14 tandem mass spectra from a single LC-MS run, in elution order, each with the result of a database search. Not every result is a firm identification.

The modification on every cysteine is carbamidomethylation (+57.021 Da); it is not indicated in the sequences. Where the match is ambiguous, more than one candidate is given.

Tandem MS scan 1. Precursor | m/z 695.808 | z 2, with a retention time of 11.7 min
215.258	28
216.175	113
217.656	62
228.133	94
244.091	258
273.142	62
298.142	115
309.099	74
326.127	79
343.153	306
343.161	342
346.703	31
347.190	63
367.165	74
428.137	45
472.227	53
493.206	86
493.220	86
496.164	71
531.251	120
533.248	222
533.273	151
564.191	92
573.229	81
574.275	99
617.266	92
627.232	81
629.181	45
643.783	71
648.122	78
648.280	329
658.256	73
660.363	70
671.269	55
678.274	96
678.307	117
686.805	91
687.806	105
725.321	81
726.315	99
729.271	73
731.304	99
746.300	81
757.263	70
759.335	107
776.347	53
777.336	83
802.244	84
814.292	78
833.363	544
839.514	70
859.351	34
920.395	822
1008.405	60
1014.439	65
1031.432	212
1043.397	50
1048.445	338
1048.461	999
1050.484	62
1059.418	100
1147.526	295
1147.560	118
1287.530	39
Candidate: NEVQSGQN(deam)GEEAK
Estimated confidence: secure, 98%
Cleavages seen: 8 of 12
Order not fixed by the main ion series: N1-E2, G9-E10, E11-K13
Peak identities:
215.258	28	n/a
216.175	113	n/a
217.656	62	n/a
228.133	94	internal-VQ
244.091	258	b(2)+
273.142	62	n/a
298.142	115	n/a
309.099	74	n/a
326.127	79	n/a
343.153	306	n/a
343.161	342	b(3)+
346.703	31	n/a
347.190	63	y(3)+
367.165	74	n/a
428.137	45	n/a
472.227	53	n/a
493.206	86	n/a
493.220	86	n/a
496.164	71	n/a
531.251	120	n/a
533.248	222	y(5)+
533.273	151	n/a
564.191	92	n/a
573.229	81	n/a
574.275	99	y(11)++
617.266	92	n/a
627.232	81	n/a
629.181	45	n/a
643.783	71	n/a
648.122	78	n/a
648.280	329	y(6)+
658.256	73	n/a
660.363	70	n/a
671.269	55	n/a
678.274	96	n/a
678.307	117	n/a
686.805	91	precursor-H2O++
687.806	105	n/a
725.321	81	b(7)-H2O+
726.315	99	b(7)-NH3+
729.271	73	n/a
731.304	99	n/a
746.300	81	n/a
757.263	70	n/a
759.335	107	n/a
776.347	53	y(7)+
777.336	83	n/a
802.244	84	n/a
814.292	78	n/a
833.363	544	y(8)+
839.514	70	n/a
859.351	34	n/a
920.395	822	y(9)+
1008.405	60	n/a
1014.439	65	n/a
1031.432	212	y(10)-NH3+
1043.397	50	n/a
1048.445	338	n/a
1048.461	999	y(10)+
1050.484	62	n/a
1059.418	100	n/a
1147.526	295	y(11)+
1147.560	118	n/a
1287.530	39	n/a

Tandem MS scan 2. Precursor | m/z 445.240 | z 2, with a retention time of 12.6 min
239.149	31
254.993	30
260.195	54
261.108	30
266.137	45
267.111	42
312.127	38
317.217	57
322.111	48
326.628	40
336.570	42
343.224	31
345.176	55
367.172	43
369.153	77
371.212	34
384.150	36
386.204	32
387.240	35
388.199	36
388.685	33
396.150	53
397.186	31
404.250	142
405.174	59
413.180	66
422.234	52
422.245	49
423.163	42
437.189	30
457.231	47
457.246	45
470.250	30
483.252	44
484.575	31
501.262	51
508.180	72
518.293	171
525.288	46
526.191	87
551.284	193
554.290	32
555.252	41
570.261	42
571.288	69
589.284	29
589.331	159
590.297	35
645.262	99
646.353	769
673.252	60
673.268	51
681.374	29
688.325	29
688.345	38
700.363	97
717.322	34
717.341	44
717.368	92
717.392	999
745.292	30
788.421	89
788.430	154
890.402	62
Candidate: TAAGANSGLK
Estimated confidence: secure, 99%
Cleavages seen: 8 of 9
Order not fixed by the main ion series: L9-K10
Peak identities:
239.149	31	n/a
254.993	30	n/a
260.195	54	y(2)+
261.108	30	n/a
266.137	45	n/a
267.111	42	n/a
312.127	38	n/a
317.217	57	y(3)+
322.111	48	n/a
326.628	40	n/a
336.570	42	n/a
343.224	31	n/a
345.176	55	n/a
367.172	43	n/a
369.153	77	n/a
371.212	34	n/a
384.150	36	n/a
386.204	32	y(9)-NH3++
387.240	35	n/a
388.199	36	n/a
388.685	33	n/a
396.150	53	n/a
397.186	31	n/a
404.250	142	y(4)+
405.174	59	n/a
413.180	66	n/a
422.234	52	n/a
422.245	49	n/a
423.163	42	n/a
437.189	30	n/a
457.231	47	n/a
457.246	45	n/a
470.250	30	n/a
483.252	44	n/a
484.575	31	n/a
501.262	51	y(5)-NH3+
508.180	72	n/a
518.293	171	y(5)+
525.288	46	n/a
526.191	87	n/a
551.284	193	n/a
554.290	32	n/a
555.252	41	b(7)-H2O+
570.261	42	n/a
571.288	69	n/a
589.284	29	n/a
589.331	159	y(6)+
590.297	35	n/a
645.262	99	n/a
646.353	769	y(7)+
673.252	60	n/a
673.268	51	n/a
681.374	29	n/a
688.325	29	n/a
688.345	38	n/a
700.363	97	y(8)-NH3+
717.322	34	n/a
717.341	44	n/a
717.368	92	n/a
717.392	999	y(8)+
745.292	30	n/a
788.421	89	n/a
788.430	154	y(9)+
890.402	62	n/a

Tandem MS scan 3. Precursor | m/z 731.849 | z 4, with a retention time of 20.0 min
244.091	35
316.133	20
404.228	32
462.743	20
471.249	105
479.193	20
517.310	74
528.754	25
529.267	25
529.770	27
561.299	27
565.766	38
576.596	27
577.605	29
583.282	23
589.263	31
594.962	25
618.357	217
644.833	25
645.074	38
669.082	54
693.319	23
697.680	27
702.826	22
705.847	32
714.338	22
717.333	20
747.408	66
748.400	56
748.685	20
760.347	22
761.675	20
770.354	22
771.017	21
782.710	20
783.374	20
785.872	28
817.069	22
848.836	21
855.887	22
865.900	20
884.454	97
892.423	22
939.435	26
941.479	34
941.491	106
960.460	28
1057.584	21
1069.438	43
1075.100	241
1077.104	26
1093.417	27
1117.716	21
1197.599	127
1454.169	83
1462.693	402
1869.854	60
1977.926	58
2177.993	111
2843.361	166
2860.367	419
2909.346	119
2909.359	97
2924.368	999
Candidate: SM(ox)N(deam)NVGRPTRPEAANDAANGHETLTGAR
Estimated confidence: uncertain, 45%
Alternatives: SM(ox)NN(deam)VGRPTRPEAANDAANGHETLTGAR - outside chance, 35%; something else - outside chance, 20%
The peaks do not settle the modification site.
Peak identities for the leading candidate:
244.091	35	n/a
316.133	20	n/a
404.228	32	y(4)+
462.743	20	n/a
471.249	105	y(9)++
479.193	20	n/a
517.310	74	y(5)+
528.754	25	n/a
529.267	25	n/a
529.770	27	n/a
561.299	27	n/a
565.766	38	b(10)++
576.596	27	b(16)+++
577.605	29	n/a
583.282	23	n/a
589.263	31	n/a
594.962	25	n/a
618.357	217	y(6)+
644.833	25	n/a
645.074	38	n/a
669.082	54	n/a
693.319	23	n/a
697.680	27	n/a
702.826	22	n/a
705.847	32	n/a
714.338	22	b(13)++
717.333	20	n/a
747.408	66	y(7)+
748.400	56	n/a
748.685	20	n/a
760.347	22	n/a
761.675	20	n/a
770.354	22	n/a
771.017	21	n/a
782.710	20	n/a
783.374	20	n/a
785.872	28	n/a
817.069	22	n/a
848.836	21	n/a
855.887	22	b(16)-NH3++
865.900	20	n/a
884.454	97	y(8)+
892.423	22	n/a
939.435	26	n/a
941.479	34	y(9)+
941.491	106	n/a
960.460	28	n/a
1057.584	21	n/a
1069.438	43	n/a
1075.100	241	n/a
1077.104	26	n/a
1093.417	27	n/a
1117.716	21	n/a
1197.599	127	y(12)+
1454.169	83	n/a
1462.693	402	precursor++
1869.854	60	b(18)+
1977.926	58	n/a
2177.993	111	b(21)+
2843.361	166	n/a
2860.367	419	n/a
2909.346	119	n/a
2909.359	97	n/a
2924.368	999	precursor+

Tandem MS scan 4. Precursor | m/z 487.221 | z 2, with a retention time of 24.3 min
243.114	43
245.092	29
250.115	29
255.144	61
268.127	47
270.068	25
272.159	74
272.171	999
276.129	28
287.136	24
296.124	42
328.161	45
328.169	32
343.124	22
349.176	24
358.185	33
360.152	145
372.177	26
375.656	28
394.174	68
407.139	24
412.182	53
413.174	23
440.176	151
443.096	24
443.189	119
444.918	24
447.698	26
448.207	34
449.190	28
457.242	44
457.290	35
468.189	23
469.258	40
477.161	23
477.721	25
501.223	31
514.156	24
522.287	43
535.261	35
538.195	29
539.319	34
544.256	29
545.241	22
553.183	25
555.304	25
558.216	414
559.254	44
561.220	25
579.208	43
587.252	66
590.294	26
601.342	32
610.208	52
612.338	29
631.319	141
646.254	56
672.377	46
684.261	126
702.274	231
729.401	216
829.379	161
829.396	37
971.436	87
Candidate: GSDT(-h2o)PFDPR
Estimated confidence: uncertain, 55%
Alternatives: GSD(-h2o)TPFDPR - outside chance, 30%; something else - outside chance, 15%
The peaks do not settle the modification site.
Peak identities for the leading candidate:
243.114	43	n/a
245.092	29	n/a
250.115	29	n/a
255.144	61	y(2)-NH3+
268.127	47	n/a
270.068	25	n/a
272.159	74	n/a
272.171	999	y(2)+
276.129	28	n/a
287.136	24	n/a
296.124	42	internal-DT(-h2o)P
328.161	45	n/a
328.169	32	n/a
343.124	22	b(4)+
349.176	24	n/a
358.185	33	n/a
360.152	145	internal-PFD
372.177	26	n/a
375.656	28	n/a
394.174	68	n/a
407.139	24	n/a
412.182	53	a(5)+
413.174	23	n/a
440.176	151	b(5)+
443.096	24	n/a
443.189	119	internal-DT(-h2o)PF
444.918	24	n/a
447.698	26	n/a
448.207	34	n/a
449.190	28	n/a
457.242	44	n/a
457.290	35	n/a
468.189	23	n/a
469.258	40	n/a
477.161	23	n/a
477.721	25	n/a
501.223	31	n/a
514.156	24	n/a
522.287	43	n/a
535.261	35	n/a
538.195	29	n/a
539.319	34	n/a
544.256	29	n/a
545.241	22	n/a
553.183	25	n/a
555.304	25	n/a
558.216	414	n/a
559.254	44	a(6)+
561.220	25	n/a
579.208	43	n/a
587.252	66	b(6)+
590.294	26	n/a
601.342	32	n/a
610.208	52	n/a
612.338	29	n/a
631.319	141	y(5)+
646.254	56	n/a
672.377	46	n/a
684.261	126	b(7)-H2O+
702.274	231	b(7)+
729.401	216	n/a
829.379	161	y(7)+
829.396	37	n/a
971.436	87	n/a

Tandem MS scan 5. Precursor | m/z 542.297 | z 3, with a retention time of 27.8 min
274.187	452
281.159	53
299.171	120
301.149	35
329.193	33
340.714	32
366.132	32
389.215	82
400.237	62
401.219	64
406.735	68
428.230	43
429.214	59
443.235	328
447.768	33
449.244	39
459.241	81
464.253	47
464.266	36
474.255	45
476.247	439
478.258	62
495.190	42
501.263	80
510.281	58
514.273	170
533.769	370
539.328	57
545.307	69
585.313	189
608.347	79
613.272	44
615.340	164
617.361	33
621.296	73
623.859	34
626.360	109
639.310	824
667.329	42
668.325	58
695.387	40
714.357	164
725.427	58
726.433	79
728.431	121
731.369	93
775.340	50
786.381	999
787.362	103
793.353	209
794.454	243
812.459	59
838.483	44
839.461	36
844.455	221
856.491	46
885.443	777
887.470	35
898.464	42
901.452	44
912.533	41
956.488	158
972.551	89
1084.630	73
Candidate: ARPTLSVSVEAAGAGT(-h2o)R
Estimated confidence: probable, 85%
Alternatives: something else - outside chance, 15%
Cleavages seen: 8 of 16
Order not fixed by the main ion series: A1-L5, G13-R17
Peak identities:
274.187	452	n/a
281.159	53	n/a
299.171	120	n/a
301.149	35	n/a
329.193	33	n/a
340.714	32	n/a
366.132	32	n/a
389.215	82	n/a
400.237	62	n/a
401.219	64	n/a
406.735	68	b(8)++
428.230	43	n/a
429.214	59	n/a
443.235	328	y(5)+
447.768	33	n/a
449.244	39	n/a
459.241	81	n/a
464.253	47	n/a
464.266	36	n/a
474.255	45	n/a
476.247	439	n/a
478.258	62	n/a
495.190	42	n/a
501.263	80	n/a
510.281	58	n/a
514.273	170	y(6)+
533.769	370	n/a
539.328	57	b(5)+
545.307	69	n/a
585.313	189	y(7)+
608.347	79	b(6)-H2O+
613.272	44	n/a
615.340	164	n/a
617.361	33	n/a
621.296	73	n/a
623.859	34	n/a
626.360	109	b(6)+
639.310	824	n/a
667.329	42	n/a
668.325	58	n/a
695.387	40	n/a
714.357	164	y(8)+
725.427	58	b(7)+
726.433	79	n/a
728.431	121	n/a
731.369	93	n/a
775.340	50	n/a
786.381	999	n/a
787.362	103	n/a
793.353	209	n/a
794.454	243	b(8)-H2O+
812.459	59	b(8)+
838.483	44	n/a
839.461	36	n/a
844.455	221	n/a
856.491	46	n/a
885.443	777	n/a
887.470	35	n/a
898.464	42	n/a
901.452	44	n/a
912.533	41	n/a
956.488	158	n/a
972.551	89	n/a
1084.630	73	n/a

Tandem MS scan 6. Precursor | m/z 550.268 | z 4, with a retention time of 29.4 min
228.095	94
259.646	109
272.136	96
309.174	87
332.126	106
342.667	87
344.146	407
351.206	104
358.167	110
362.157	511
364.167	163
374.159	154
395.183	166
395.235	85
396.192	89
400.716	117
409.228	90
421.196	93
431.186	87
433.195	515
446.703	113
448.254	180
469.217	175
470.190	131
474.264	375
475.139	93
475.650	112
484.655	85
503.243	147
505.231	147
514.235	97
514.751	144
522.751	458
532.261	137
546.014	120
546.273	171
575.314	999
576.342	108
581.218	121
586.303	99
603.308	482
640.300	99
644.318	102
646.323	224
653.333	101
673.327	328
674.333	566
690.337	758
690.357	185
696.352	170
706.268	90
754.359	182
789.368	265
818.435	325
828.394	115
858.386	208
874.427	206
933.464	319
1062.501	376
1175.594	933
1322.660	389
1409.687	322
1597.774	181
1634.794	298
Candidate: SHHALGAN(deam)SFIEDKDTGELR
Estimated confidence: secure, 98%
Cleavages seen: 14 of 19
Order not fixed by the main ion series: S1-H3, G17-R20
Peak identities:
228.095	94	n/a
259.646	109	n/a
272.136	96	n/a
309.174	87	n/a
332.126	106	n/a
342.667	87	n/a
344.146	407	b(3)-H2O+
351.206	104	n/a
358.167	110	n/a
362.157	511	b(3)+
364.167	163	n/a
374.159	154	n/a
395.183	166	b(8)++
395.235	85	n/a
396.192	89	n/a
400.716	117	y(7)-H2O++
409.228	90	n/a
421.196	93	n/a
431.186	87	n/a
433.195	515	b(4)+
446.703	113	n/a
448.254	180	n/a
469.217	175	n/a
470.190	131	n/a
474.264	375	y(4)+
475.139	93	n/a
475.650	112	n/a
484.655	85	n/a
503.243	147	n/a
505.231	147	internal-FIED
514.235	97	n/a
514.751	144	n/a
522.751	458	y(9)-H2O++
532.261	137	n/a
546.014	120	precursor-NH3++++
546.273	171	b(5)+
575.314	999	y(5)+
576.342	108	n/a
581.218	121	n/a
586.303	99	n/a
603.308	482	b(6)+
640.300	99	n/a
644.318	102	n/a
646.323	224	n/a
653.333	101	n/a
673.327	328	y(6)-NH3+
674.333	566	b(7)+
690.337	758	y(6)+
690.357	185	n/a
696.352	170	y(12)-H2O++
706.268	90	n/a
754.359	182	y(13)-NH3++
789.368	265	b(8)+
818.435	325	y(7)+
828.394	115	n/a
858.386	208	b(9)-H2O+
874.427	206	y(16)-H2O++
933.464	319	y(8)+
1062.501	376	y(9)+
1175.594	933	y(10)+
1322.660	389	y(11)+
1409.687	322	y(12)+
1597.774	181	n/a
1634.794	298	y(15)-H2O+

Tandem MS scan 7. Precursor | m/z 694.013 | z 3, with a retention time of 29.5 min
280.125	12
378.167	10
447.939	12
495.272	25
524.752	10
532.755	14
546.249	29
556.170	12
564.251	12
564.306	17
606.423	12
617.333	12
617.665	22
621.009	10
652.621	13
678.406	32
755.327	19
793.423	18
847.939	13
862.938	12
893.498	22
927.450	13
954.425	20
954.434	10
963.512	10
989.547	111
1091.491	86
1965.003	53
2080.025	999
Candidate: N(deam)DRPAAEQAHPVDLYVGAR
Estimated confidence: uncertain, 60%
Alternatives: NDRPAAEQ(deam)AHPVDLYVGAR - outside chance, 5%; something else - outside chance, 35%
The peaks do not settle the modification site.
Peak identities for the leading candidate:
280.125	12	n/a
378.167	10	b(7)++
447.939	12	n/a
495.272	25	y(9)++
524.752	10	n/a
532.755	14	n/a
546.249	29	b(10)++
556.170	12	n/a
564.251	12	n/a
564.306	17	n/a
606.423	12	n/a
617.333	12	y(17)+++
617.665	22	y(17)+++ isotope
621.009	10	n/a
652.621	13	n/a
678.406	32	y(6)+
755.327	19	b(7)+
793.423	18	y(7)+
847.939	13	n/a
862.938	12	n/a
893.498	22	n/a
927.450	13	n/a
954.425	20	b(9)+
954.434	10	n/a
963.512	10	n/a
989.547	111	y(9)+
1091.491	86	b(10)+
1965.003	53	y(18)+
2080.025	999	precursor+

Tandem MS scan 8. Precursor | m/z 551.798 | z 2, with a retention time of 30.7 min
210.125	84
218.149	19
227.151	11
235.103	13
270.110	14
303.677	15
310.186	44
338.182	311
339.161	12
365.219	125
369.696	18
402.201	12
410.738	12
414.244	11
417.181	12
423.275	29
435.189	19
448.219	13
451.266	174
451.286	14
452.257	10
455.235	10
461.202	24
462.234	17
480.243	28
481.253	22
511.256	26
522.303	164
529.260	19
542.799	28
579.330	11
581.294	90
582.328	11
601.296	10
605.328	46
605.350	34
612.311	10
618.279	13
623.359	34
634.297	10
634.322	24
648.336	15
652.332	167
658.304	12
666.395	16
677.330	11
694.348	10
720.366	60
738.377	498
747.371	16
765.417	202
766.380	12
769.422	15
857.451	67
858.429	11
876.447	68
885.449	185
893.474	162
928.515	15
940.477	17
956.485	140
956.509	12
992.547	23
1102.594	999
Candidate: not identified

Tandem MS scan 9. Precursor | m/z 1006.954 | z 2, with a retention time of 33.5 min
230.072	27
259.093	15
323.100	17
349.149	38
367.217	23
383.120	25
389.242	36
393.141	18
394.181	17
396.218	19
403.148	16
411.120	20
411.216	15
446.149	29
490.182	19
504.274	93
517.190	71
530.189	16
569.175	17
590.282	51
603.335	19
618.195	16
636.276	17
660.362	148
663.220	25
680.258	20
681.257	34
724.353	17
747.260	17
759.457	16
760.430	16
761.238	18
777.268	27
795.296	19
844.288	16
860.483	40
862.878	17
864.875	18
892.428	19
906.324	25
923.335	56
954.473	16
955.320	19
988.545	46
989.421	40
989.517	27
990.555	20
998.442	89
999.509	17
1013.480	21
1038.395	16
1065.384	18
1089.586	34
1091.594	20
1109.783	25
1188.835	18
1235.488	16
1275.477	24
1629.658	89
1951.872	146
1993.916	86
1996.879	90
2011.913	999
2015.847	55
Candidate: NDTDAYNETGATVGVDLTR with an M+1 precursor
Estimated confidence: favoured, 65%
Alternatives: NDTDAYN(deam)ETGATVGVDLTR - outside chance, 20%; something else - outside chance, 15%
The 1 Da shift has two readings: isotope or deamidation.
Peak identities for the leading candidate:
230.072	27	n/a
259.093	15	n/a
323.100	17	n/a
349.149	38	internal-AYN
367.217	23	n/a
383.120	25	n/a
389.242	36	n/a
393.141	18	n/a
394.181	17	n/a
396.218	19	n/a
403.148	16	internal-DTDA
411.120	20	n/a
411.216	15	n/a
446.149	29	b(4)+
490.182	19	n/a
504.274	93	y(4)+
517.190	71	b(5)+
530.189	16	n/a
569.175	17	n/a
590.282	51	n/a
603.335	19	y(5)+
618.195	16	n/a
636.276	17	n/a
660.362	148	y(6)+
663.220	25	b(6)-NH3+
680.258	20	b(6)+
681.257	34	b(6)+ isotope
724.353	17	n/a
747.260	17	n/a
759.457	16	n/a
760.430	16	n/a
761.238	18	n/a
777.268	27	b(7)-NH3+
795.296	19	n/a
844.288	16	n/a
860.483	40	y(8)+
862.878	17	n/a
864.875	18	n/a
892.428	19	n/a
906.324	25	b(8)-NH3+
923.335	56	b(8)+
954.473	16	n/a
955.320	19	n/a
988.545	46	y(10)+
989.421	40	n/a
989.517	27	n/a
990.555	20	n/a
998.442	89	n/a
999.509	17	n/a
1013.480	21	n/a
1038.395	16	n/a
1065.384	18	n/a
1089.586	34	y(11)+
1091.594	20	n/a
1109.783	25	n/a
1188.835	18	n/a
1235.488	16	b(12)-H2O+
1275.477	24	n/a
1629.658	89	n/a
1951.872	146	n/a
1993.916	86	n/a
1996.879	90	n/a
2011.913	999	precursor+
2015.847	55	n/a

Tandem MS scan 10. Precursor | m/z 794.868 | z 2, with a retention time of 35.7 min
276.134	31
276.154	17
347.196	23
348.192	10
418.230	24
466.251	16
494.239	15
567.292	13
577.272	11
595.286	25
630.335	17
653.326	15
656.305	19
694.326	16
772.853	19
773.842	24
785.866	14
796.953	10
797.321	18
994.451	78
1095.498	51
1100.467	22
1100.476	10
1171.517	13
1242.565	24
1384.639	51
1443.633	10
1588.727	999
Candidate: GFAAFTPDEAAAAAEK plus a sodium ion in place of a proton (+21.982 Da), site not determined
Estimated confidence: probable, 90%
Peak identities:
276.134	31	b(3)+
276.154	17	y(2)+
347.196	23	y(3)+
348.192	10	n/a
418.230	24	y(4)+
466.251	16	n/a
494.239	15	b(5)+
567.292	13	a(6)+
577.272	11	b(6)-H2O+
595.286	25	b(6)+
630.335	17	n/a
653.326	15	n/a
656.305	19	n/a
694.326	16	n/a
772.853	19	n/a
773.842	24	n/a
785.866	14	precursor-H2O++
796.953	10	n/a
797.321	18	n/a
994.451	78	y(10)+
1095.498	51	y(11)+
1100.467	22	b(11)+
1100.476	10	n/a
1171.517	13	b(12)+
1242.565	24	b(13)+
1384.639	51	y(14)+
1443.633	10	n/a
1588.727	999	precursor+

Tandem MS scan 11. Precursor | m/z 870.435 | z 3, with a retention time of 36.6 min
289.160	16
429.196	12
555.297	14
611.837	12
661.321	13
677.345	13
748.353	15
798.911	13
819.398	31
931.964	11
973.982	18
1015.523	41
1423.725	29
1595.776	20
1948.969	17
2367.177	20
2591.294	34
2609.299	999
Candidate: IEADGKFPHLLSN(deam)GNPVASGSLDGGR
Estimated confidence: probable, 85%
Alternatives: something else - outside chance, 15%
Cleavages seen: 8 of 25
Order not fixed by the main ion series: I1-E2, A3-D4, G5-N13, G14-N15, P16-V17, G20-D23, G24-R26
Peak identities:
289.160	16	y(3)+
429.196	12	b(4)+
555.297	14	n/a
611.837	12	n/a
661.321	13	y(7)+
677.345	13	n/a
748.353	15	y(8)+
798.911	13	y(17)-H2O++
819.398	31	y(9)+
931.964	11	n/a
973.982	18	n/a
1015.523	41	y(11)+
1423.725	29	b(13)+
1595.776	20	n/a
1948.969	17	b(19)+
2367.177	20	y(24)+
2591.294	34	n/a
2609.299	999	precursor+

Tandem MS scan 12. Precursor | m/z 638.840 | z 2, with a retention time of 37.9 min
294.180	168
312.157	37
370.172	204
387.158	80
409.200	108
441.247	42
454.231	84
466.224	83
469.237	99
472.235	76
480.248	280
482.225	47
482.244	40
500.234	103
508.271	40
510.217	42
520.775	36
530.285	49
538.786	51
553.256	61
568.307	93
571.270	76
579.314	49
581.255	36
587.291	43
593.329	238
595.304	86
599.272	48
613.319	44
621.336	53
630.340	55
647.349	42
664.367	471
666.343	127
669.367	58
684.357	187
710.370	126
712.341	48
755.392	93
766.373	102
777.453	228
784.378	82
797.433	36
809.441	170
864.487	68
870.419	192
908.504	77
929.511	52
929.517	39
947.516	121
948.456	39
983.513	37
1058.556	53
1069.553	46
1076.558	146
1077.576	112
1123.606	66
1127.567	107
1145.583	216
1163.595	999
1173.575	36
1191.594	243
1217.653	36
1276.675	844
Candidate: ISET(-h2o)SLALADFK
Estimated confidence: probable, 85%
Alternatives: something else - outside chance, 15%
Cleavages seen: 10 of 11
Order not fixed by the main ion series: F11-K12
Peak identities:
294.180	168	y(2)+
312.157	37	b(3)-H2O+
370.172	204	n/a
387.158	80	n/a
409.200	108	y(3)+
441.247	42	n/a
454.231	84	n/a
466.224	83	n/a
469.237	99	n/a
472.235	76	n/a
480.248	280	y(4)+
482.225	47	b(5)-H2O+
482.244	40	n/a
500.234	103	b(5)+
508.271	40	n/a
510.217	42	n/a
520.775	36	n/a
530.285	49	n/a
538.786	51	y(10)++
553.256	61	n/a
568.307	93	n/a
571.270	76	n/a
579.314	49	n/a
581.255	36	n/a
587.291	43	n/a
593.329	238	y(5)+
595.304	86	b(6)-H2O+
599.272	48	n/a
613.319	44	b(6)+
621.336	53	n/a
630.340	55	precursor-NH3++
647.349	42	y(6)-NH3+
664.367	471	y(6)+
666.343	127	b(7)-H2O+
669.367	58	n/a
684.357	187	b(7)+
710.370	126	n/a
712.341	48	n/a
755.392	93	n/a
766.373	102	n/a
777.453	228	y(7)+
784.378	82	n/a
797.433	36	b(8)+
809.441	170	n/a
864.487	68	y(8)+
870.419	192	n/a
908.504	77	n/a
929.511	52	y(9)-H2O+
929.517	39	n/a
947.516	121	y(9)+
948.456	39	n/a
983.513	37	b(10)+
1058.556	53	y(10)-H2O+
1069.553	46	n/a
1076.558	146	y(10)+
1077.576	112	n/a
1123.606	66	n/a
1127.567	107	n/a
1145.583	216	y(11)-H2O+
1163.595	999	y(11)+
1173.575	36	n/a
1191.594	243	n/a
1217.653	36	n/a
1276.675	844	precursor+

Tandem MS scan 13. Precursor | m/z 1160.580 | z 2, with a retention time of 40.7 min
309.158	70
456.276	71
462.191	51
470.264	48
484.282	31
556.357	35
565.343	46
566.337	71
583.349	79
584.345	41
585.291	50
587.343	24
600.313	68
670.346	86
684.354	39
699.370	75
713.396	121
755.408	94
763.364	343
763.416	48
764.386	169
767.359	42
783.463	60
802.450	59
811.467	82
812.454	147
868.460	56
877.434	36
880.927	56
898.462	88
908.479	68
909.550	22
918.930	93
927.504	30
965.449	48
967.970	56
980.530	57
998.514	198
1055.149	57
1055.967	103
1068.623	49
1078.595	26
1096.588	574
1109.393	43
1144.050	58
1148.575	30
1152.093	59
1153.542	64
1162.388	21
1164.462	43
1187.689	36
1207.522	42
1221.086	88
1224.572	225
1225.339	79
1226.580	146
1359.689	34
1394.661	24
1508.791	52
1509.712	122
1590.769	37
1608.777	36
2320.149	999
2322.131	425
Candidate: LGAELVEVDAVPYSNPDNYVR
Estimated confidence: favoured, 80%
Alternatives: something else - outside chance, 20%
Peak identities:
309.158	70	n/a
456.276	71	n/a
462.191	51	n/a
470.264	48	n/a
484.282	31	b(5)+
556.357	35	n/a
565.343	46	b(6)-H2O+
566.337	71	n/a
583.349	79	b(6)+
584.345	41	n/a
585.291	50	n/a
587.343	24	n/a
600.313	68	n/a
670.346	86	n/a
684.354	39	n/a
699.370	75	n/a
713.396	121	n/a
755.408	94	n/a
763.364	343	y(6)+
763.416	48	n/a
764.386	169	n/a
767.359	42	n/a
783.463	60	a(8)+
802.450	59	n/a
811.467	82	b(8)+
812.454	147	n/a
868.460	56	n/a
877.434	36	y(7)+
880.927	56	n/a
898.462	88	n/a
908.479	68	b(9)-H2O+
909.550	22	n/a
918.930	93	y(16)++
927.504	30	n/a
965.449	48	n/a
967.970	56	n/a
980.530	57	n/a
998.514	198	n/a
1055.149	57	n/a
1055.967	103	n/a
1068.623	49	n/a
1078.595	26	b(11)-H2O+
1096.588	574	b(11)+
1109.393	43	n/a
1144.050	58	n/a
1148.575	30	n/a
1152.093	59	precursor-NH3++
1153.542	64	n/a
1162.388	21	n/a
1164.462	43	n/a
1187.689	36	n/a
1207.522	42	y(10)-NH3+
1221.086	88	n/a
1224.572	225	y(10)+
1225.339	79	n/a
1226.580	146	n/a
1359.689	34	n/a
1394.661	24	y(12)+
1508.791	52	n/a
1509.712	122	y(13)+
1590.769	37	y(14)-H2O+
1608.777	36	y(14)+
2320.149	999	precursor+
2322.131	425	n/a

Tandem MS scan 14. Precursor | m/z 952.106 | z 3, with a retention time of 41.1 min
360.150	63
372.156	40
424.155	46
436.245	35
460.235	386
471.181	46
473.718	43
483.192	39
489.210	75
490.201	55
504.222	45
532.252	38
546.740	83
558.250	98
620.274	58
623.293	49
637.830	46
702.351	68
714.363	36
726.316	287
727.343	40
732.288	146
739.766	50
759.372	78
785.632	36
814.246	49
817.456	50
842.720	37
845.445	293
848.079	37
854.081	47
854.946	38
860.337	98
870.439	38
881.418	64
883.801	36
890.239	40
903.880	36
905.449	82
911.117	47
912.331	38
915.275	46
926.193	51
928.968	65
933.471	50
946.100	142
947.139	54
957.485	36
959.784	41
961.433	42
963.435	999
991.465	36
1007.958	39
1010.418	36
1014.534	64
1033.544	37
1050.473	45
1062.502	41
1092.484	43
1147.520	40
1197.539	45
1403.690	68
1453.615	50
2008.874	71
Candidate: VGVPTDYLSVQNEPDFEPENYPGMR with an M+1 precursor
Estimated confidence: probable, 85%
Alternatives: something else - outside chance, 15%
Cleavages seen: 8 of 24
Order not fixed by the main ion series: V1-L8, V10-E13, P14-D15, P18-N20, P22-R25
Peak identities:
360.150	63	n/a
372.156	40	n/a
424.155	46	n/a
436.245	35	n/a
460.235	386	y(4)+
471.181	46	n/a
473.718	43	n/a
483.192	39	n/a
489.210	75	n/a
490.201	55	n/a
504.222	45	n/a
532.252	38	n/a
546.740	83	y(9)++
558.250	98	n/a
620.274	58	y(10)++
623.293	49	y(5)+
637.830	46	n/a
702.351	68	n/a
714.363	36	n/a
726.316	287	y(12)++
727.343	40	n/a
732.288	146	n/a
739.766	50	n/a
759.372	78	n/a
785.632	36	n/a
814.246	49	n/a
817.456	50	n/a
842.720	37	n/a
845.445	293	b(8)+
848.079	37	n/a
854.081	47	n/a
854.946	38	n/a
860.337	98	n/a
870.439	38	n/a
881.418	64	n/a
883.801	36	n/a
890.239	40	n/a
903.880	36	n/a
905.449	82	n/a
911.117	47	n/a
912.331	38	n/a
915.275	46	n/a
926.193	51	n/a
928.968	65	n/a
933.471	50	n/a
946.100	142	precursor-NH3+++
947.139	54	n/a
957.485	36	n/a
959.784	41	n/a
961.433	42	y(16)++
963.435	999	y(8)+
991.465	36	n/a
1007.958	39	n/a
1010.418	36	n/a
1014.534	64	n/a
1033.544	37	n/a
1050.473	45	n/a
1062.502	41	n/a
1092.484	43	y(9)+
1147.520	40	n/a
1197.539	45	n/a
1403.690	68	n/a
1453.615	50	n/a
2008.874	71	y(17)+

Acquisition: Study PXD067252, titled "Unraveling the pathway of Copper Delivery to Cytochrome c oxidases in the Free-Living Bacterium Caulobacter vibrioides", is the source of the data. Sample organism: Caulobacter vibrioides NA1000. Sample conditions: strain: NA1000; material: whole cells. Enzymatic digestion was performed using trypsin. The instrument used was timsTOF Pro.